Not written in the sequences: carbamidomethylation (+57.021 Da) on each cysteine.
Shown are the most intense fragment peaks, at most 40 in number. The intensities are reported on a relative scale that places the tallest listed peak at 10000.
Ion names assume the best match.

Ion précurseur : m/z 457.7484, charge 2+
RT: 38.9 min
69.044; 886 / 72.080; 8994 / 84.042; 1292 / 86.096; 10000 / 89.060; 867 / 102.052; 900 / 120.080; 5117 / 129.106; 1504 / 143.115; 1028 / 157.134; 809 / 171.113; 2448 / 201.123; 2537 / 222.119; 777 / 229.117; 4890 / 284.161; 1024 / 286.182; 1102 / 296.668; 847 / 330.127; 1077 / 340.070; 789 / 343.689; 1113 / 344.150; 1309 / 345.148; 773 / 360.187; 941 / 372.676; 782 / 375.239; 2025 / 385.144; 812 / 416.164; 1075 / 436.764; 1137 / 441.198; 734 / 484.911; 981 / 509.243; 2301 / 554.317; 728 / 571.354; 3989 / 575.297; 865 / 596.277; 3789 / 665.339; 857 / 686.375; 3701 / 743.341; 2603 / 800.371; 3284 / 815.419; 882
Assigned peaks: 375.239 [y3], 571.354 [y5], 286.182 [y5(2+)], 686.375 [y6], 343.689 [y6(2+)], 815.419 [y7], 229.117 [b2], 344.150 [b3], 441.198 [b4], 201.123 [a2], 284.161 [internal PVS], 72.080 [immonium V], 86.096 [immonium L/I]
Peptide: VEDPVSLR
Chance of being right: 99%
Lower-ranked matches: none in contention
Formula: C39H67N11O14; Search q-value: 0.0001; Source protein: Potassium channel protein (pchB, I3R1Q8); Species: Haloferax mediterranei; Neutral mass: 913.482 Da; Stretches of unproven order: S6-R8

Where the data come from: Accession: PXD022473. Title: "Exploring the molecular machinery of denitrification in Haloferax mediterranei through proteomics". Sampled organism(s): Haloferax mediterranei ATCC 33500. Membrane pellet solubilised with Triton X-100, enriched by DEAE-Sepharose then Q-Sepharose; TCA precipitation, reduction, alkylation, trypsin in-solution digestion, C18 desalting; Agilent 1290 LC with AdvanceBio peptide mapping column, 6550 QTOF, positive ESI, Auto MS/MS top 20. Sample details: strain: R-4 (ATCC 33500); material: membrane fraction (detergent micelles); genotype: wild type; treatment: anaerobic with 50 mM nitrate (denitrifying); time: 6 days anaerobic incubation; medium: 20% salt water with 0.5% yeast extract; extract: Triton X-100 solubilised membrane proteins; method: reversed-phase peptide LC, positive ESI QTOF, Auto MS/MS. Proteins were digested with trypsin. Ions fragmented via CID.